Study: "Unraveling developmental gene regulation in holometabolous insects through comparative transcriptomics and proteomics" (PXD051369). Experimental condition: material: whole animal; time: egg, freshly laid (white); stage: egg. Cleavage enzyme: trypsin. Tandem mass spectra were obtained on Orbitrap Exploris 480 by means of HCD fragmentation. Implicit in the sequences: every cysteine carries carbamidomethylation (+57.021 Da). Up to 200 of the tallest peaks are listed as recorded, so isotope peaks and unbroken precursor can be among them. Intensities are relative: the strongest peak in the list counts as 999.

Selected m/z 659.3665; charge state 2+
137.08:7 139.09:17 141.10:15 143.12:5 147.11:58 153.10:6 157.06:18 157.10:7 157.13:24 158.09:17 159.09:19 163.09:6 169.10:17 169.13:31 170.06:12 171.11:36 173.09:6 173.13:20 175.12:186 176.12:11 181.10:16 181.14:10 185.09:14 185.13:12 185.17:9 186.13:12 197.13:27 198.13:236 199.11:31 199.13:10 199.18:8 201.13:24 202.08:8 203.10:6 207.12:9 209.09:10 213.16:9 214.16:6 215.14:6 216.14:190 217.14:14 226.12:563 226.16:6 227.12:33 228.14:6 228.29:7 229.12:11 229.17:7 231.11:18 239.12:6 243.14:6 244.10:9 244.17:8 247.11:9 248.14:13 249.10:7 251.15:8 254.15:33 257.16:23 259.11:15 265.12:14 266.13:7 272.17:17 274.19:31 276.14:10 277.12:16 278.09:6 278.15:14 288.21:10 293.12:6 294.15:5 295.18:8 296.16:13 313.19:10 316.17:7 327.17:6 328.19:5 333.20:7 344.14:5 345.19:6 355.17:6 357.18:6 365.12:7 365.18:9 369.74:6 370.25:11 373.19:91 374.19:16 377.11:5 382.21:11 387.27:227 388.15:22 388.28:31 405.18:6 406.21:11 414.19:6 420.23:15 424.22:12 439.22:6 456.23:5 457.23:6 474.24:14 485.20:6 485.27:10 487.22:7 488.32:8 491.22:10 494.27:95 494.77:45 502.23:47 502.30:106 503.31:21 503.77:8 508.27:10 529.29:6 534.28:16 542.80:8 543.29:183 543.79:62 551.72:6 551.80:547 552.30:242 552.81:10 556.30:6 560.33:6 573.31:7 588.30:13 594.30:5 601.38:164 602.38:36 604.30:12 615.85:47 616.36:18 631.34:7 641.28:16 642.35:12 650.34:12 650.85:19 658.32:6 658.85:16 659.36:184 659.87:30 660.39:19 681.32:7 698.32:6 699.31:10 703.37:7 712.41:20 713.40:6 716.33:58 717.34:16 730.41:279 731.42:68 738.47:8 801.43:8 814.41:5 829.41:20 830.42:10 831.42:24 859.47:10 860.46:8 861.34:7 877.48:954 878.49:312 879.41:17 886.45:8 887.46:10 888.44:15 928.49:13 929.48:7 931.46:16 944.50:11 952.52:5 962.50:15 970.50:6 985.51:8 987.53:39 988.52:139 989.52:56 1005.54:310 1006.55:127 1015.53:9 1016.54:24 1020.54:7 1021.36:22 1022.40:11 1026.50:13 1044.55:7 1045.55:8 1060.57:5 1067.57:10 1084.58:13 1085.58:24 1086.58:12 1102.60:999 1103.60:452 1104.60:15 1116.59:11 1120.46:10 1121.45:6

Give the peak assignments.
175.12 y1
274.19 y2
387.27 y3
502.30 y4
730.41 y6
877.48 y7
1005.54 y8
1102.60 y9
551.80 y9++
615.85 y10++
216.14 b2
313.19 b3
931.46 b8
1044.55 b9
158.09 y1-NH3
257.16 y2-NH3
370.25 y3-NH3
485.27 y4-NH3
712.41 y6-H2O
859.47 y7-H2O
860.46 y7-NH3
987.53 y8-H2O
988.52 y8-NH3
494.27 y8-H2O++
1084.58 y9-H2O
1085.58 y9-NH3
542.80 y9-H2O++
543.29 y9-NH3++
198.13 b2-H2O
199.11 b2-NH3
295.18 b3-H2O
296.16 b3-NH3
424.22 b4-NH3
457.23 b8-H2O++
650.85 p-NH3++
659.36 p++
185.17 int LV-CO
201.13 int EV-CO
213.16 int LV
226.12 int PQ
229.12 int EV
248.14 int QF-CO
259.11 int FE-H2O
276.14 int QF
277.12 int FE
328.19 int VDL
373.19 int PQF
405.18 int QFE
491.22 int FEVD
502.23 int PQFE
716.33 int PQFEVD
176.12 y1 M+1
199.13 b2-H2O M+1
217.14 b2 M+1
227.12 int PQ M+1
374.19 int PQF M+1
388.28 y3 M+1
494.77 y8-H2O++ M+1
503.31 y4 M+1
543.79 y9-NH3++ M+1
552.30 y9++ M+1
552.81 y9++ M+2
616.36 y10++ M+1
713.40 y6-H2O M+1
717.34 int PQFEVD M+1
731.42 y6 M+1
878.49 y7 M+1
989.52 y8-NH3 M+1
1006.55 y8 M+1
1045.55 b9 M+1
1086.58 y9-NH3 M+1
1103.60 y9 M+1
1104.60 y9 M+2

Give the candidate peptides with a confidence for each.
SKPQFEVDLVR, 99%

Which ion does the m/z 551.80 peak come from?
For m/z 551.80, the assignment is y9++: the last 9 residues (PQFEVDLVR), charge 2+.

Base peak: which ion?
That peak, m/z 1102.60, is y9: the last 9 residues (PQFEVDLVR), charge 1+.